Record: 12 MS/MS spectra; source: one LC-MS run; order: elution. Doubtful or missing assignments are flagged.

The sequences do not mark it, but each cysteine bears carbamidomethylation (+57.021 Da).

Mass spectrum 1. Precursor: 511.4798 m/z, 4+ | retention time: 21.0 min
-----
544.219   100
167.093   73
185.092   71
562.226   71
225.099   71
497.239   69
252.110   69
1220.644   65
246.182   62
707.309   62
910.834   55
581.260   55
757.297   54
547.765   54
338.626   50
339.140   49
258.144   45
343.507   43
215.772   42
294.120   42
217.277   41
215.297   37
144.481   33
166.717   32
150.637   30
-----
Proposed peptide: no peptide assigned

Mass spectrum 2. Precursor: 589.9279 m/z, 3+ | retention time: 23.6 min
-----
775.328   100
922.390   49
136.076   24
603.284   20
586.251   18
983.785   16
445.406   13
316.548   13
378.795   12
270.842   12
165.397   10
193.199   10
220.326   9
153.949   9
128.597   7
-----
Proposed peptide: HKDGSYSAFGDQNGER, probability 0.60; something unlisted, probability 0.40
What each peak is: imm(Y) at 136.076; y_5-NH3 at 586.251; y_5 at 603.284; b_7 at 775.328; y_8 at 922.390

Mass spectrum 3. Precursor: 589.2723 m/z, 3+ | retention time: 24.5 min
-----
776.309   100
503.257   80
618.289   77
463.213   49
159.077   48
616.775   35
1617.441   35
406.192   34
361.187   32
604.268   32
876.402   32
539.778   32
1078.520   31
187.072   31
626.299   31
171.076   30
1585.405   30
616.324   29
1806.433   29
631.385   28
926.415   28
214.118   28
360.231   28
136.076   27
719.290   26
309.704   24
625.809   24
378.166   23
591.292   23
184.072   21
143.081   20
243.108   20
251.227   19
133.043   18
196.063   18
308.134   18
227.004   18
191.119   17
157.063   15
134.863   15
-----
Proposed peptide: DAEEAATGECTATVGKR, probability 0.70; something unlisted, probability 0.30
What each peak is: imm(C(cam)) at 133.043; a_2 at 159.077; b_2 at 187.072; y_3 at 360.231; y_10(2+) at 539.778; y_12(2+) at 625.809; y_6 at 631.385; y_10 at 1078.520

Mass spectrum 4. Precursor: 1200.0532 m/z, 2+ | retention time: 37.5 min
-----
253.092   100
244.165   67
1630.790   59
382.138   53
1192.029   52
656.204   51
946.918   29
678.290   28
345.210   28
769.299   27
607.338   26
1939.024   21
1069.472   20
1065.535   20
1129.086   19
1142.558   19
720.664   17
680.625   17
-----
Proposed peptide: DHENCISGEDITHNGIVYTPK, probability 0.90
PTMs: only the fixed ones
Elemental formula: C101H155N29O37S
Organism: Mus musculus
What each peak is: y_2 at 244.165; b_2 at 253.092; y_3 at 345.210; b_3 at 382.138; y_5 at 607.338; b_5 at 656.204; b_6 at 769.299; b_19-H2O(2+) at 1069.472; y_20(2+) at 1142.558; y_15 at 1630.790

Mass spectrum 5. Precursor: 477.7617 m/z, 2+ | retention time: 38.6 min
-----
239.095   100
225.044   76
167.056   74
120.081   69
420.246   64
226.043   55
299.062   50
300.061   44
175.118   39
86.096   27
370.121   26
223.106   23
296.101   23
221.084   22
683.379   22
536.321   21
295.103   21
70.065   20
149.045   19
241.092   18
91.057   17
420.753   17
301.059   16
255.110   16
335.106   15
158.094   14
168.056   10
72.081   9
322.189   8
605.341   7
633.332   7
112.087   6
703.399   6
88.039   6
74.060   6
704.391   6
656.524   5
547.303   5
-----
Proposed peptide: DRFTIFR, probability 0.85; something unlisted, probability 0.15
PTMs: none
Elemental formula: C44H67N13O11
What each peak is: imm(T) at 74.060; imm(L/I) at 86.096; a_1 at 88.039; imm(R-NH3) at 112.087; imm(F) at 120.081; y_1-NH3 at 158.094; y_1 at 175.118; b_2-NH3 at 255.110; y_2 at 322.189; y_6(2+) at 420.246; y_4 at 536.321; a_5 at 605.341; b_5 at 633.332; y_5 at 683.379

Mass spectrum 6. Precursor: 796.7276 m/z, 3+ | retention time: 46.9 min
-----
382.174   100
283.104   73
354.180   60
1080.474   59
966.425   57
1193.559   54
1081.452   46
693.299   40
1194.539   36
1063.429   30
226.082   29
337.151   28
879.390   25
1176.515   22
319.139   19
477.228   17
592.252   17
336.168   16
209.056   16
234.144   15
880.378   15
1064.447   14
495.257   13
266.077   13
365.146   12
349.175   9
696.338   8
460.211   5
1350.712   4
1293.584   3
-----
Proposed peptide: unknown

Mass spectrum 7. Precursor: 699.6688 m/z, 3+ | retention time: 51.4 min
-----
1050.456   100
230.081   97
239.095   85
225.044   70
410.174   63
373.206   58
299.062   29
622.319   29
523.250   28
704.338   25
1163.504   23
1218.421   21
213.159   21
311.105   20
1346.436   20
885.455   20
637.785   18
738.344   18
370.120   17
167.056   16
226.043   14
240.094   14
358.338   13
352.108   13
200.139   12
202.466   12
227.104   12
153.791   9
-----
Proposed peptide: unassigned

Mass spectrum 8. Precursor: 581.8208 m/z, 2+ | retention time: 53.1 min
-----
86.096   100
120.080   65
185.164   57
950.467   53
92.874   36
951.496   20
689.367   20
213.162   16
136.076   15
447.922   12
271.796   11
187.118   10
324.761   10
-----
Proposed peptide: unassigned

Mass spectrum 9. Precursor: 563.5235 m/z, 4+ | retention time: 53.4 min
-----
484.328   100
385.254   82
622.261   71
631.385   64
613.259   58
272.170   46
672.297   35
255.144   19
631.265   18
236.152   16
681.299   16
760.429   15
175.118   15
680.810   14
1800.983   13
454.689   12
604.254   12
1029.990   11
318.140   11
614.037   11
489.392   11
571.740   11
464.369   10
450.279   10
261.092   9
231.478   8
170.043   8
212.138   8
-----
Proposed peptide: ESGEKEEHSFTVMEFVLPR, probability 0.90
PTMs: none
Elemental formula: C99H151N25O33S
Organism: Mus musculus
What each peak is: y_1 at 175.118; y_2-NH3 at 255.144; y_2 at 272.170; y_3 at 385.254; b_8-H2O(2+) at 454.689; y_4 at 484.328; b_10-H2O(2+) at 571.740; b_11-H2O(2+) at 622.261; b_11(2+) at 631.265; y_5 at 631.385; b_12-NH3(2+) at 672.297; b_12(2+) at 680.810; y_6 at 760.429

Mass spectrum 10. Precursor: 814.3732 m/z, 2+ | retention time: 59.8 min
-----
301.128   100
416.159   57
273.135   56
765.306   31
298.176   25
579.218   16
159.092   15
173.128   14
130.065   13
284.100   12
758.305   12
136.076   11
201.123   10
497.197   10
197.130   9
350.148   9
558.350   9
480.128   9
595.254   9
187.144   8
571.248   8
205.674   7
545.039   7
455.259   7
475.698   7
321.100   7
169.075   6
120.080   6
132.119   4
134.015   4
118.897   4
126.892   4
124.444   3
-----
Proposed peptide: NWDYWGQGTTLTVS, probability 0.90
PTMs: none
Elemental formula: C74H102N18O24
Organism: Mus musculus
What each peak is: imm(Y) at 136.076; imm(W) at 159.092; TV-CO internal at 173.128; TV internal at 201.123; a_2 at 273.135; b_2-NH3 at 284.100; b_2 at 301.128; YW internal at 350.148; b_3 at 416.159; b_4 at 579.218; b_5 at 765.306

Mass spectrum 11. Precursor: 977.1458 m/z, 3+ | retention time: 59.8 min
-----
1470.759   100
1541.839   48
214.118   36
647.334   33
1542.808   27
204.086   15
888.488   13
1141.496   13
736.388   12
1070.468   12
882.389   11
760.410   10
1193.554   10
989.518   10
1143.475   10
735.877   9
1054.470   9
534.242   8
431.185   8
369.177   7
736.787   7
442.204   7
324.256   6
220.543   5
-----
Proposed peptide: none found

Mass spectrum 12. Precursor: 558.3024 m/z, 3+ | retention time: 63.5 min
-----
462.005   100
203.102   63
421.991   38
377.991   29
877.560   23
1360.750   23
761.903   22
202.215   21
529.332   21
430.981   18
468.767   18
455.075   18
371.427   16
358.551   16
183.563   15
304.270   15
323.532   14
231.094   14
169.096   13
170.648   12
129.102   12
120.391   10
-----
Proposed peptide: no reliable match

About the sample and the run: The sample analysed here came from Mus musculus. Conditions of this sample: material: plasma-derived exosomes; treatment: untreated. Cleavage enzyme: trypsin. Instrument = Q Exactive.